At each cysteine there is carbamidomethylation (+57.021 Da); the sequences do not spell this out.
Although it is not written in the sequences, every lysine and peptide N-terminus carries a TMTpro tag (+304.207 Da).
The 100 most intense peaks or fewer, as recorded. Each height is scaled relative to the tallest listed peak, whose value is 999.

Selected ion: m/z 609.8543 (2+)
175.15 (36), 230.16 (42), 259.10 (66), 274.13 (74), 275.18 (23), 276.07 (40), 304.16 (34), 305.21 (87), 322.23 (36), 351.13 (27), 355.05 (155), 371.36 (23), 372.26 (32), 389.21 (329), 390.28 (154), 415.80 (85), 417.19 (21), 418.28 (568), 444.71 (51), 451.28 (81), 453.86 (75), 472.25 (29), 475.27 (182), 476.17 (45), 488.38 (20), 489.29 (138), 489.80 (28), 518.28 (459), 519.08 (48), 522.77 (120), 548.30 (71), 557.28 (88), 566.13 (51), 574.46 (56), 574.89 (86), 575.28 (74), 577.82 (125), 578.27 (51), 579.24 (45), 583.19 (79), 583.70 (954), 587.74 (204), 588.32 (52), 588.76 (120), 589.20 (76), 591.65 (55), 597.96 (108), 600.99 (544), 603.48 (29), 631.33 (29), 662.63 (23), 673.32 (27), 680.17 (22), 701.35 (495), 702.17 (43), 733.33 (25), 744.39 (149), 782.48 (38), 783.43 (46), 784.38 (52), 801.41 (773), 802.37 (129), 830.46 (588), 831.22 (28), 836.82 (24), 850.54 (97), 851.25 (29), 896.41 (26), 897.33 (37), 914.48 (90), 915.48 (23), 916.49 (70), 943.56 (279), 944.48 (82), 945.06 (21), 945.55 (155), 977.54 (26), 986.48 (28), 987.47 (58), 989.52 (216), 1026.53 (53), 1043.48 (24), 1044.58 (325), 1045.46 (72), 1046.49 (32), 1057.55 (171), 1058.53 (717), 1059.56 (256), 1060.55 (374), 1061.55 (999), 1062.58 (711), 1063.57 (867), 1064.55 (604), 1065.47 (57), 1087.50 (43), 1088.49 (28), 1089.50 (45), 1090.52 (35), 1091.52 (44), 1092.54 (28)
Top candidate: LGPEEITR
How sure: almost certain
Precursor mass error: +0.0 ppm | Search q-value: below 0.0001 | Protein: DNA-directed RNA polymerase subunit beta (rpoB, A0A291QE99) | Position in protein: 750-757 | Precursor neutral mass: 1217.694 Da | Order not shown by the fragments: P3-E4
Identified fragments:
y1: 175.15
y2-NH3: 259.10
y2: 276.07
y3-NH3: 372.26
y3: 389.21
b1: 418.28
b2: 475.27
b2 iso1: 476.17
y4: 518.28
y4 iso1: 519.08
precursor-H2O++: 600.99
b4: 701.35
b4 iso1: 702.17
y6: 744.39
y7-H2O: 783.43
y7-NH3: 784.38
y7: 801.41
y7 iso1: 802.37
b5: 830.46
b6: 943.56
b6 iso1: 944.48
b7-H2O: 1026.53
b7: 1044.58
b7 iso1: 1045.46

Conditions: Origin (species): Streptomyces formicae. Conditions of this sample: material: whole-cell biomass; medium: SFM agar; time: 5 days growth. The digestion used trypsin. Tandem mass spectra were obtained on Orbitrap Eclipse by means of CID fragmentation. The fragment scans are low resolution (about ±0.5 m/z).